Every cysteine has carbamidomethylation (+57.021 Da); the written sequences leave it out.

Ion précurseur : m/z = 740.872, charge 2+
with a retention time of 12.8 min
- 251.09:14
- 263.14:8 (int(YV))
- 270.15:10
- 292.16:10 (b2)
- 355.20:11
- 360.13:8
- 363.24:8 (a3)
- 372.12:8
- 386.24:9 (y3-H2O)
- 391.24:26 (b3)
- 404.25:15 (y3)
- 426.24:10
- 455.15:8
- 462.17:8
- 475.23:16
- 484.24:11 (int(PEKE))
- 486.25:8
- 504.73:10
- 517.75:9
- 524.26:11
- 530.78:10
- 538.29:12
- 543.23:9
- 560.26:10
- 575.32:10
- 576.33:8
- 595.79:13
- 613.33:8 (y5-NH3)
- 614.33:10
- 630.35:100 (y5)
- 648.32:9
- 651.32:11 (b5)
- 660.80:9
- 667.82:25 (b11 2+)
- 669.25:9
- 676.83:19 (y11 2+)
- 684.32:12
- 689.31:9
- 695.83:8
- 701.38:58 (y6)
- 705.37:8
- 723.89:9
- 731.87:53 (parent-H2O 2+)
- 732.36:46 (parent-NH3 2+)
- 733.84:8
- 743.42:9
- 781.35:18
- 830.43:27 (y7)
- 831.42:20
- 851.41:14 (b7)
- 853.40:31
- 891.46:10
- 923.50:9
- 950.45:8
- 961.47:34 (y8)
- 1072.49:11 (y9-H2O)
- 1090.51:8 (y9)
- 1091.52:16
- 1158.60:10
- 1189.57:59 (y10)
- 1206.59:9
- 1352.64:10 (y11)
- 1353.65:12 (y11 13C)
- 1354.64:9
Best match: KYVEMEAPEKEK [0.99]
Elemental formula: C65H105N15O22S
Calculated monoisotopic mass: 1479.7279 Da
Intensity explained: 57%
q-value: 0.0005

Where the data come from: organism=Adineta vaga. Recorded for this sample: material: whole animal soluble protein extract. The enzyme used for digestion was trypsin. Instrument for these spectra: timsTOF Pro.